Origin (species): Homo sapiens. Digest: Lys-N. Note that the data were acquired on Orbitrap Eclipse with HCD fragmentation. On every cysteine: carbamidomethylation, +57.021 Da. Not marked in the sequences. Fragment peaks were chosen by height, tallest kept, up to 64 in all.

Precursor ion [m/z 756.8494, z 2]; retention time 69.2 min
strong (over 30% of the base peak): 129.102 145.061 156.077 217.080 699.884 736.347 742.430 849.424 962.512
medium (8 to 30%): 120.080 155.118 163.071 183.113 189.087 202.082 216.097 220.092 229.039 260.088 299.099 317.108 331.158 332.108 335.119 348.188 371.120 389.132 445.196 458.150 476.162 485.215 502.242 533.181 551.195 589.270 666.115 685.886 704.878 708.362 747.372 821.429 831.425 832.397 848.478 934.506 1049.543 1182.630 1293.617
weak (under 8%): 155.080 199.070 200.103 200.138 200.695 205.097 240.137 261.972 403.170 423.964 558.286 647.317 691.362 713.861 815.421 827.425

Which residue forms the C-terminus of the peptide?
G = glycine.

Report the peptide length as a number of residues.
Residue count: 14.

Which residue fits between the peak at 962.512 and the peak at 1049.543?
With a residue mass of 87.032, serine (S) matches the gap of 87.031.

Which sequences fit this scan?
KCNVSFLLSEDGSG 99%

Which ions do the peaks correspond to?
imm(F) 120.080
y2-H2O 145.061
y2 163.071
SE-CO internal 189.087
SE-H2O internal 199.070
y3-H2O 202.082
SE internal 217.080
y3 220.092
DGS internal 260.088
y4-H2O 317.108
SED internal 332.108
y4 335.119
SEDG internal 389.132
b3 403.170
b4-NH3 485.215
b4 502.242
y6-H2O 533.181
y6 551.195
b5 589.270
b11++ 647.317
b6 736.347
a7 821.429
b7-H2O 831.425
b7-NH3 832.397
b7 849.424
b8 962.512
b9 1049.543
b11 1293.617